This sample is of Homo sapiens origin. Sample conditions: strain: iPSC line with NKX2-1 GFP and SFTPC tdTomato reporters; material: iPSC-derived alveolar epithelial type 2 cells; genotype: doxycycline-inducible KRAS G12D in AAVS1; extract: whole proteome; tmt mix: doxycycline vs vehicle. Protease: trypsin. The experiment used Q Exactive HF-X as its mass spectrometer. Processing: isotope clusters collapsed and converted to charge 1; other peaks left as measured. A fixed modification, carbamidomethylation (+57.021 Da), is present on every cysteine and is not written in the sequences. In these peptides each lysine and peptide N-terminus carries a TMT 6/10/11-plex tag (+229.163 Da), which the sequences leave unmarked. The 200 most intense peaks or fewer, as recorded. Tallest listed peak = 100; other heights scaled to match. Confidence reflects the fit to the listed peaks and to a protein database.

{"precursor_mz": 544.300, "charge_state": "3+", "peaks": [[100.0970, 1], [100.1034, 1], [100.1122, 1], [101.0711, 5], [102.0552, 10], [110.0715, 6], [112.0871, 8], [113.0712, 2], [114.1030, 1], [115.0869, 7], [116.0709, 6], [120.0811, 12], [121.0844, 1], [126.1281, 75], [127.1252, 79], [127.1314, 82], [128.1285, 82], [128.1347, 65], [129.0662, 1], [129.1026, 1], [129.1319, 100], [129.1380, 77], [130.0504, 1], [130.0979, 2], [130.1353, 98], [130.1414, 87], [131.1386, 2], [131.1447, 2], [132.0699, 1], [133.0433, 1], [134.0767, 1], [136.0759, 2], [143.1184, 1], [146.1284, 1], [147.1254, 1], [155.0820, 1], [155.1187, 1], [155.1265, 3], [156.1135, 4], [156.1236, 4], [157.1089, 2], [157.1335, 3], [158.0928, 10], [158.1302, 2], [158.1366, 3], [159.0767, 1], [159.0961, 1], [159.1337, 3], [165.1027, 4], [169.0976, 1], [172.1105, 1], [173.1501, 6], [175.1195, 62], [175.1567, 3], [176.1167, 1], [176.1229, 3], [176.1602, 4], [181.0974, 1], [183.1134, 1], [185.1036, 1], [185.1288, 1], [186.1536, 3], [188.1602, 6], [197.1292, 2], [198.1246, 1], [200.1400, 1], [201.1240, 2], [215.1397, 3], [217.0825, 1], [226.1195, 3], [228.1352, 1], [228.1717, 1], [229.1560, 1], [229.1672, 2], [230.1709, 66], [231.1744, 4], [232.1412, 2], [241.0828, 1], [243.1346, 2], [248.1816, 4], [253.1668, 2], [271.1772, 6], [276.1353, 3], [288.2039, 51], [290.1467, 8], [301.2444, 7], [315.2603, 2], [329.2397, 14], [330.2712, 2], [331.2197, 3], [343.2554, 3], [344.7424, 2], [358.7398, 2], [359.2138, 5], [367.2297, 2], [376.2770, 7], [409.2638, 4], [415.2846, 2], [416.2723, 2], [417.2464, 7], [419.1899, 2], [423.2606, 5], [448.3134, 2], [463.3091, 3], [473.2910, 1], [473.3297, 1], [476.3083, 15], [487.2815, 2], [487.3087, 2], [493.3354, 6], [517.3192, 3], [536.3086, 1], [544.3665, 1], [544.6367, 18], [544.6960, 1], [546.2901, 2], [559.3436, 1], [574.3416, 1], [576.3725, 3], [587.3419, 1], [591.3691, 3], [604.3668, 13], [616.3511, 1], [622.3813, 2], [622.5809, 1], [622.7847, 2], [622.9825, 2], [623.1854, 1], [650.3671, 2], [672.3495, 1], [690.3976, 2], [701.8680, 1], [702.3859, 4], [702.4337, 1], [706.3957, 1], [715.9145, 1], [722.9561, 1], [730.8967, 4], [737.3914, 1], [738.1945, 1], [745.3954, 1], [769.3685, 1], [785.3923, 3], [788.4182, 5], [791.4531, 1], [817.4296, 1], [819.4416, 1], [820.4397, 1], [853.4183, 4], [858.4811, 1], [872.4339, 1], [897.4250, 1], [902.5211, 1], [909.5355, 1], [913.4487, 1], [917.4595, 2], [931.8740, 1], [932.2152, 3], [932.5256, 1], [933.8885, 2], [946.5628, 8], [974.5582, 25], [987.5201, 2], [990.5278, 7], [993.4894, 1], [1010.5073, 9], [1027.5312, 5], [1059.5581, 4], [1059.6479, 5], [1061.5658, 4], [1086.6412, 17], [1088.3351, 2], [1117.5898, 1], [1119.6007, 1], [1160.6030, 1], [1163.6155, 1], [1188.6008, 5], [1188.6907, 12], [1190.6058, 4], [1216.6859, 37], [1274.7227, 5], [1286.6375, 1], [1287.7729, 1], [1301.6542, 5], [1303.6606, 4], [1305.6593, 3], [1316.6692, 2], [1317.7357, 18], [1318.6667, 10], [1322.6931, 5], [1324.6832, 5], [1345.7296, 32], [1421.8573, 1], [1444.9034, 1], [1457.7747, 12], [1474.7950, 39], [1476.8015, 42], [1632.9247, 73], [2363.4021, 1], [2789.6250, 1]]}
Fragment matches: 101.0711: Imm-Q | 102.0552: Imm-E | 112.0871: Imm-R-NH3 | 120.0811: Imm-F | 121.0844: Imm-F M+1 | 126.1281: tag reporter | 127.1252: tag reporter | 127.1314: tag reporter | 128.1285: tag reporter | 128.1347: tag reporter | 129.1319: tag reporter | 129.1380: tag reporter | 130.1353: tag reporter | 130.1414: tag reporter | 131.1386: tag reporter | 131.1447: tag reporter | 157.1089: y1-H2O | 158.0928: y1-NH3 | 175.1195: y1 | 176.1229: y1 M+1 | 230.1709: intact tag | 231.1744: intact tag M+1 | 290.1467: y2 | 301.2444: a1 | 329.2397: b1 | 419.1899: y3 | 448.3134: a2 | 476.3083: b2 | 576.3725: a3 | 587.3419: b3-NH3 | 604.3668: b3 | 785.3923: y6-NH3 | 913.4487: y7-NH3 | 1010.5073: y8-NH3 | 1027.5312: y8
What it could be: {"VFQPQNLREDR": "very high"}
Intensity explained: 58% | Cleavages seen: 6 of 10 | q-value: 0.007 | Taxon: Homo sapiens | Neutral mass: 1629.878 Da | Order taken from the database: P4-R8